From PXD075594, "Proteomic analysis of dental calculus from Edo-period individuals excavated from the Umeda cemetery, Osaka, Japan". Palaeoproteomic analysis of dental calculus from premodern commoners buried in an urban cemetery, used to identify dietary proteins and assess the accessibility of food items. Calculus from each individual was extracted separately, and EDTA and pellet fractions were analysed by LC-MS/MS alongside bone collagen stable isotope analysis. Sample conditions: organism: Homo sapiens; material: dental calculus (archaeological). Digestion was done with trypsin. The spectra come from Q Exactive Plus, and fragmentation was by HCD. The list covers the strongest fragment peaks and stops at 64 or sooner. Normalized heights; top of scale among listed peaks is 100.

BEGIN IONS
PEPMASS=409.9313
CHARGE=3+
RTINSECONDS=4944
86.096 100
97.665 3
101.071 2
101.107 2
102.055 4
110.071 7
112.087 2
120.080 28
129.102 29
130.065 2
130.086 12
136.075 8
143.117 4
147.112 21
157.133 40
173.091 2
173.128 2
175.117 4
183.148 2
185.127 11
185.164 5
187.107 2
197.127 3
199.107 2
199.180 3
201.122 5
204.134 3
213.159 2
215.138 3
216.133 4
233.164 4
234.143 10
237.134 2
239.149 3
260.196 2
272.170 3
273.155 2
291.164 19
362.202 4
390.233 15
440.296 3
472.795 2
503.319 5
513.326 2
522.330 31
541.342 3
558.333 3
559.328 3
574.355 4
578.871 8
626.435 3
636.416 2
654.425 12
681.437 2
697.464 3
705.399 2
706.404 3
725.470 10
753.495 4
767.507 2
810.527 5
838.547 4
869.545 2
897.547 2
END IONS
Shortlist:
* ALVRLTALVGSK	0.99
Elemental formula: C55H102N16O15
Calculated monoisotopic mass: 1226.7711 Da
Matched intensity: 75%
Precursor neutral mass: 1226.772 Da
Termini: one end was not made by the enzyme
Peak labels: 147.112 y1 | 234.143 y2 | 291.164 y3 | 390.233 y4 | 503.319 y5 | 574.355 y6 | 472.795 y9 2+ | 522.330 y10 2+ | 578.871 y11 2+ | 185.127 b2 | 440.296 b4 | 654.425 b6 | 725.470 b7 | 838.547 b8 | 541.342 b11 2+ | 129.102 y1-H2O | 130.086 y1-NH3 | 216.133 y2-H2O | 273.155 y3-H2O | 187.107 y4-NH3 2+ | 513.326 y10-H2O 2+ | 636.416 b6-H2O | 157.133 a2 | 626.435 a6 | 697.464 a7 | 173.091 int. TA | 185.164 int. LV-CO | 197.127 int. LT-H2O | 213.159 int. LV | 215.138 int. LT | 86.096 immonium L/I | 101.107 immonium K | 112.087 immonium R-NH3